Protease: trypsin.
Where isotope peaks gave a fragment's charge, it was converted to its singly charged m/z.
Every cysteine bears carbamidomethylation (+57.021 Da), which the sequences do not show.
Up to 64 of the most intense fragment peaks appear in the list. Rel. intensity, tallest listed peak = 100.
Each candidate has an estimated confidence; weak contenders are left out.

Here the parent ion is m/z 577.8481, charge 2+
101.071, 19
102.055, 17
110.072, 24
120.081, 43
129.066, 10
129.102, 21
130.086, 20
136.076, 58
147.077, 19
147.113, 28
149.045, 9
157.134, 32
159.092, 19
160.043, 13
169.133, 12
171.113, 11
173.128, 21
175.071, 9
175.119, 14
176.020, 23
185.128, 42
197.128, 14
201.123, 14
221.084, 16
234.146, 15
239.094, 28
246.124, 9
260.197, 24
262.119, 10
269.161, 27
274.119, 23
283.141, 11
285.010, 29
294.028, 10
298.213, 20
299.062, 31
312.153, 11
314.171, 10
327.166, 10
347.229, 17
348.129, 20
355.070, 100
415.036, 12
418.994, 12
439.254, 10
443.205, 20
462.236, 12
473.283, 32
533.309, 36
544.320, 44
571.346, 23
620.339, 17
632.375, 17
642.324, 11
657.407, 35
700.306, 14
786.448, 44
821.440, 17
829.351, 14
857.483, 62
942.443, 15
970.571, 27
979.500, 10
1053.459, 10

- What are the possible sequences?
  ALLAELAGAGLR (very strong)

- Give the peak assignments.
  imm(E) at 102.06; a2 at 157.13; y1 at 175.12; b2 at 185.13; b3 at 298.21; int. LAE at 314.17; y5 at 473.28; y6 at 544.32; y7 at 657.41; y8 at 786.45; y9 at 857.48; y10 at 970.57

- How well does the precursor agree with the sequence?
  Theory gives m/z 577.8482; the error is then -0.2 ppm.

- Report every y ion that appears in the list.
  y1, y5, y6, y7, y8, y9 and y10.